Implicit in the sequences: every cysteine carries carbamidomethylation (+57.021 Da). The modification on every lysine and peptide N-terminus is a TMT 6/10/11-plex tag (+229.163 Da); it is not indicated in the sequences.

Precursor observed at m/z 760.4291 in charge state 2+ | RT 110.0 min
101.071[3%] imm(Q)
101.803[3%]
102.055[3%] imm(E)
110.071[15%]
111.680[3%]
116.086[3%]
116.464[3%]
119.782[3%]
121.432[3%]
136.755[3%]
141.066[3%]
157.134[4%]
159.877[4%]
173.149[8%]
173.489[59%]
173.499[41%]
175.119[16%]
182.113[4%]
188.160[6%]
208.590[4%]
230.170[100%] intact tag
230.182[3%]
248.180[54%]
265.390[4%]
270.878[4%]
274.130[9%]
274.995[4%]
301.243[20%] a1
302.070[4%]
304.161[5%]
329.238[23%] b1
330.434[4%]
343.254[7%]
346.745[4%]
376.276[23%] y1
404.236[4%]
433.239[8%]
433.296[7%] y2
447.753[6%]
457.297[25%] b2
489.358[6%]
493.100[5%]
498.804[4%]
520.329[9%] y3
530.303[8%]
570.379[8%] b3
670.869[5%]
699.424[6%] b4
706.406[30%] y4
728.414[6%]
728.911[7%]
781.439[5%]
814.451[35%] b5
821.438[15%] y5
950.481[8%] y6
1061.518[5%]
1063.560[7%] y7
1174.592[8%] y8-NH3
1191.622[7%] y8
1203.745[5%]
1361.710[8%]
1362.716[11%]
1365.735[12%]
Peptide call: VQLEDWSGK
Confidence: 0.99
PTMs: only the fixed ones | Chemical formula: C63[13C]8H112N14[15N]2O20 | Monoisotopic mass: 1518.8448 Da | Share of listed intensity explained: 46% | Bond coverage: 8 of 8 | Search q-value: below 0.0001

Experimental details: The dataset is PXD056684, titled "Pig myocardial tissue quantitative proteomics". The origin of the sample is Sus scrofa domesticus. The proteins underwent trypsin digestion. The peptide ions were fragmented by HCD; the mass spectrometer was Orbitrap Fusion.